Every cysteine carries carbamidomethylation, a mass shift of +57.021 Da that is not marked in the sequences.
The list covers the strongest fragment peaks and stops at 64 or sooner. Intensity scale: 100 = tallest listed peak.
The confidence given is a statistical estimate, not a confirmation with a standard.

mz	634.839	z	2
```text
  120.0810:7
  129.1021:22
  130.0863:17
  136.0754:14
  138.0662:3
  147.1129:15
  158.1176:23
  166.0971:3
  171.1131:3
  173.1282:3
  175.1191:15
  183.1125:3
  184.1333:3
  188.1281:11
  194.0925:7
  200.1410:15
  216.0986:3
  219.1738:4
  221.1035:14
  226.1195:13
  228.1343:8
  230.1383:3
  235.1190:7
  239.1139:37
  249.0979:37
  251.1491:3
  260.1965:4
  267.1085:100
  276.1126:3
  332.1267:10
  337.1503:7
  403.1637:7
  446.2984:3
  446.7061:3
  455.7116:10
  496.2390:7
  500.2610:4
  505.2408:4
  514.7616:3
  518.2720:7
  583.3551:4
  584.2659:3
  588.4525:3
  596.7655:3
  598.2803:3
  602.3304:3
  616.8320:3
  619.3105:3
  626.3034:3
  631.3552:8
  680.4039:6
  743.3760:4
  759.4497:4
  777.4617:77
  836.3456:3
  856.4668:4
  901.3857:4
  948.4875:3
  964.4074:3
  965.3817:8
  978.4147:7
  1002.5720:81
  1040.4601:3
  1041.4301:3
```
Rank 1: HEPQPPHSVLK
How sure: 99%
Intensity explained: 66%
Protein's organism: Homo sapiens
Order not shown by the fragments: H1-E2, P3-Q4
Fragment ions:
- 147.1129: y1
- 260.1965: y2
- 446.2984: y4
- 583.3551: y5
- 680.4039: y6
- 777.4617: y7
- 1002.5720: y9
- 267.1085: b2
- 455.7116: b8 2+
- 505.2408: b9 2+
- 129.1021: y1-H2O
- 130.0863: y1-NH3
- 759.4497: y7-H2O
- 249.0979: b2-H2O
- 446.7061: b8-H2O 2+
- 496.2390: b9-H2O 2+
- 239.1139: a2
- 226.1195: int PQ
- 235.1190: int PH
- 518.2720: int PPHSV
- 631.3552: int PPHSVL

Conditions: In terms of species, the sample is from Homo sapiens. Sample conditions: run type: fraction series; strain: HEK293; material: cells; dose: 250 µg peptide; fraction: 06. Proteins were proteolysed with trypsin. Precursors were fragmented using HCD.